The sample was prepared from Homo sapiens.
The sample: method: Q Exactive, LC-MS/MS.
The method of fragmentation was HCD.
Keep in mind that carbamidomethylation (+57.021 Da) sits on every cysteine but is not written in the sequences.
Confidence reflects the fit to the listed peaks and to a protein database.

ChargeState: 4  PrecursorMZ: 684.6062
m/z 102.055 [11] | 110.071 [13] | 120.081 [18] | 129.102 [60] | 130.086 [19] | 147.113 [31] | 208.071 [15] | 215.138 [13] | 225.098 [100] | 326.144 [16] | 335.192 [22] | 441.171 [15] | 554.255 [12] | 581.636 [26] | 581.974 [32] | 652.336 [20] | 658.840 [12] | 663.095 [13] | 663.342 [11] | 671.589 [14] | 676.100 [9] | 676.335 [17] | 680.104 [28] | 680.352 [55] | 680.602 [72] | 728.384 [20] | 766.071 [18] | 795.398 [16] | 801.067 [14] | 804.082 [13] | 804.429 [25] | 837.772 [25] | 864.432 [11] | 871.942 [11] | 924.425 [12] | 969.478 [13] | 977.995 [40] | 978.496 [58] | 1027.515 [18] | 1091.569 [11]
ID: SHTDIKVPDFSEYRRLEVLDSTK, probability 0.90
Chemical formula: C120H191N33O40
Intensity explained: 78%
Cleavages seen: 9 of 22
Observed mass: 2734.396 Da
Interpreted peaks: 147.113: y1, 335.192: y3, 871.942: y14++, 581.636: y14+++, 977.995: y16++, 652.336: y16+++, 1027.515: y17++, 1091.569: y18++, 804.082: y20+++, 837.772: y21+++, 225.098: b2, 326.144: b3, 441.171: b4, 554.255: b5, 801.067: b20+++, 129.102: y1-H2O, 130.086: y1-NH3, 969.478: y16-NH3++, 680.104: parent-H2O++++, 680.352: parent-NH3++++, 102.055: imm. E, 110.071: imm. H, 120.081: imm. F, 581.974: y14+++ 13C, 680.602: parent-NH3++++ 13C, 978.496: y16++ 13C